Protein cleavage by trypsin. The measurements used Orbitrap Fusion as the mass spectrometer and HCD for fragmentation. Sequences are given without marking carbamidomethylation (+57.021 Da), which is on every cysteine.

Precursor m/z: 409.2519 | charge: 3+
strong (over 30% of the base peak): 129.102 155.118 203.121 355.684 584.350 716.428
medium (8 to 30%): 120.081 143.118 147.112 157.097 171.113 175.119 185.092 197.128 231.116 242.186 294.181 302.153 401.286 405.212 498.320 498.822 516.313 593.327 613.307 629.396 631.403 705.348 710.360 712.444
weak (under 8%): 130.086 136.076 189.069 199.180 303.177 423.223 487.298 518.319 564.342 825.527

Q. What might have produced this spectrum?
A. VMGLLKPALAGR
How sure: very strong

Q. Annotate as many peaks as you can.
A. y1 = 175.119 | a2 = 203.121 | b2 = 231.116 | internal MGL = 302.153 | y3 = 303.177 | y5 = 487.298 | y10²⁺ = 498.320 | y10²⁺ iso1 = 498.822 | y6 = 584.350 | y7 = 712.444 | y8 = 825.527